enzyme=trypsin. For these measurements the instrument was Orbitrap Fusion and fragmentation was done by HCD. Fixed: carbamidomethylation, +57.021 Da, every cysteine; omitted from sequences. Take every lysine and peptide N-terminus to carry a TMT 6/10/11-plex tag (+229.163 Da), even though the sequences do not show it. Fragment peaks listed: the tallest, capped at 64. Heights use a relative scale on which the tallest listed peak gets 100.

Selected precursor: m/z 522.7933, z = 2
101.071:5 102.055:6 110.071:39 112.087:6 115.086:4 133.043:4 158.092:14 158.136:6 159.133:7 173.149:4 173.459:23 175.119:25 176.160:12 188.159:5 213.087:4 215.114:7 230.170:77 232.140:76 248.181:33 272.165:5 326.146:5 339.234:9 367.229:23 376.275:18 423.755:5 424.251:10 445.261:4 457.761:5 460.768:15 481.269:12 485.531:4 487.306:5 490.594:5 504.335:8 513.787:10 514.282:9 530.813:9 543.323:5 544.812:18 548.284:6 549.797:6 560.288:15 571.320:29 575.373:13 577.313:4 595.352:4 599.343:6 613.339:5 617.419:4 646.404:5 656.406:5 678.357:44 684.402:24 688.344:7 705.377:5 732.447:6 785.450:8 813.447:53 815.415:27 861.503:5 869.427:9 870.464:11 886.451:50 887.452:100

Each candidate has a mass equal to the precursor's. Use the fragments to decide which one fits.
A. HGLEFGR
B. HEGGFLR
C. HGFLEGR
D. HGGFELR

Option: C; peptide: HGFLEGR.

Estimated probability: 0.99
Peaks accounted for:
102.055	imm E
110.071	imm H
112.087	imm R-NH3
158.092	y1-NH3
175.119	y1
215.114	y2-NH3
230.170	tag ion
232.140	y2
339.234	a1
367.229	b1
424.251	b2
513.787	parent-H2O++
514.282	parent-NH3++
543.323	a3
571.320	b3
656.406	a4
678.357	y6
684.402	b4
785.450	a5
813.447	b5
870.464	b6